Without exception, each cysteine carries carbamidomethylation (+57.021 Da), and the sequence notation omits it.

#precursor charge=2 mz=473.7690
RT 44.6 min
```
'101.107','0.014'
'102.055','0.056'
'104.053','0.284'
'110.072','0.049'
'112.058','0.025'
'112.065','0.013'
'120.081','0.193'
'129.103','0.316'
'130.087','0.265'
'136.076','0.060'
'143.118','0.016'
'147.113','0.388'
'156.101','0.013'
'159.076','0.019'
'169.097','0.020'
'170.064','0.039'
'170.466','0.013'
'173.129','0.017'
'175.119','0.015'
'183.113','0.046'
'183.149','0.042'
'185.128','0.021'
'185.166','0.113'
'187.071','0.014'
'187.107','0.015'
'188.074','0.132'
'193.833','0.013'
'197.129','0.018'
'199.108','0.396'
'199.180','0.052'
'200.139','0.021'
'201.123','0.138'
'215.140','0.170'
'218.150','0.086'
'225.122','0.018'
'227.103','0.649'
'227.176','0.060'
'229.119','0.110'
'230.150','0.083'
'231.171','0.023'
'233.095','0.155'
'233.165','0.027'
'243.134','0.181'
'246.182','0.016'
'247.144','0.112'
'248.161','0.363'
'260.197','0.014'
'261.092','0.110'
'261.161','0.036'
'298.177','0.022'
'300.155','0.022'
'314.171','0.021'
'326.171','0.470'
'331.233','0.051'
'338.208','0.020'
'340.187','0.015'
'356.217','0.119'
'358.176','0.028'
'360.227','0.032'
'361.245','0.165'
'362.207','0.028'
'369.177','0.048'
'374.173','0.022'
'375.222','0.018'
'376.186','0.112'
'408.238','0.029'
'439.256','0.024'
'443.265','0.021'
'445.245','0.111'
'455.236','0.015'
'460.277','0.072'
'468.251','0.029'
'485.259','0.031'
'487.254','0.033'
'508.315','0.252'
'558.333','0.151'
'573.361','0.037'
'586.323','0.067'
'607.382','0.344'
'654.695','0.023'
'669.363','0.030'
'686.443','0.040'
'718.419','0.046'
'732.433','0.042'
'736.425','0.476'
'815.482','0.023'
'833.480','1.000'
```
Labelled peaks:
  147.113 y1
  218.150 y2
  331.233 y3
  460.277 y4
  573.361 y5
  686.443 y6
  815.482 y7
  261.092 b2
  374.173 b3
  487.254 b4
  129.103 y1-H2O
  130.087 y1-NH3
  200.139 y2-H2O
  201.123 y2-NH3
  233.095 a2
  101.107 imm. K
  102.055 imm. E
  104.053 imm. M
Matches:
1. MEIIELAK (confidence 99%)
Mods: none; Chemical formula: C42H75N9O13S; Calculated monoisotopic mass: 945.5205 Da; Precursor mass error: +3.1 ppm; Intensity explained: 23%; Precursor neutral mass: 945.523 Da

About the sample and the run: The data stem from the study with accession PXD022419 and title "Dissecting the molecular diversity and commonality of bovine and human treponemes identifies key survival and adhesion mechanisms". Conditions of this sample: organism: Treponema pedis; material: cell pellet. Protease: trypsin. Acquired on Q Exactive.